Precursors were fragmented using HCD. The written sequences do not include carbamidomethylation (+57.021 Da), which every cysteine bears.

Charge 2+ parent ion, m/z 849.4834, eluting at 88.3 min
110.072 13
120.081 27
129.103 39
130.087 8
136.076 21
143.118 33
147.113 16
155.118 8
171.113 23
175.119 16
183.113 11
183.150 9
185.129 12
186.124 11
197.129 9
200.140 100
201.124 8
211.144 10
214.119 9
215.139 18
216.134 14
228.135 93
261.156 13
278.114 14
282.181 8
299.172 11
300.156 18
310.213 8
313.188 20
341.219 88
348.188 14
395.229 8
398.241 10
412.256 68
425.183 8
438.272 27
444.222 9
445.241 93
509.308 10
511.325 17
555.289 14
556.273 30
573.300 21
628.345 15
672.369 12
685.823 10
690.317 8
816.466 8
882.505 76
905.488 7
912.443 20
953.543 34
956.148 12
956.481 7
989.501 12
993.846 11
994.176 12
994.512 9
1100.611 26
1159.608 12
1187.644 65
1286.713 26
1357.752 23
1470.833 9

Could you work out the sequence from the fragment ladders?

Precursor at m/z 849.4834 and 2+, hence neutral mass 1696.952 Da.

In the y series, reading runs from the C-terminus and begins at water plus a proton (19.018):
y2 261.156: +242.138 = perhaps E + L/I, or K + N (order unknown)
y3 348.188: +87.032 = S
y4 445.241: +97.053 = P
y5 573.300: +128.059 = Q
y6 672.369: +99.069 = V
y8 882.505: +210.136 = perhaps L/I + P (order unknown)
y9 953.543: +71.038 = A
y10 1100.611: +147.068 = F
y11 1187.644: +87.033 = S
y12 1286.713: +99.069 = V
y13 1357.752: +71.039 = A
y14 1470.833: +113.081 = L/I
Spacing between the final y ion and MH+: 227.13 = perhaps A + R, or L/I + N, or Q + V (order unknown)

Reading from the N-terminal end, the b series starts at a proton (1.007):
b2 228.135: +227.128 = perhaps A + R, or L/I + N, or Q + V (order unknown)
b3 341.219: +113.084 = L/I
b4 412.256: +71.037 = A
b5 511.325: +99.069 = V
b? 816.466: +305.141 = an open gap

The steps fix (227.128 Da)LAVSFA(210.136 Da)VQPS(242.138 Da), where a mass stands for residues that they leave open. Read L as L or I.

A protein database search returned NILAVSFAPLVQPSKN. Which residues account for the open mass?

The gap of 227.128 is NI, calculated 227.127.
The gap of 210.136 is PL, calculated 210.137.
The gap of 242.138 is KN, calculated 242.138.
Total: 1696.951 Da calculated, 1696.952 Da from the precursor.

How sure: almost certain, 99%
Marked peaks:
120.081 → imm(F)
143.118 → AV-CO internal
171.113 → AV internal
183.150 → PL-CO internal
185.129 → LA internal
200.140 → a2
211.144 → PL internal
216.134 → SK internal
228.135 → b2
261.156 → y2
282.181 → APL internal
310.213 → PLV internal
313.188 → PSK internal
341.219 → b3
348.188 → y3
395.229 → b4-NH3
412.256 → b4
438.272 → PLVQ internal
445.241 → y4
511.325 → b5
555.289 → y5-H2O
556.273 → y5-NH3
573.300 → y5
672.369 → y6
816.466 → b8
882.505 → y8
953.543 → y9
1100.611 → y10
1187.644 → y11
1286.713 → y12
1357.752 → y13
1470.833 → y14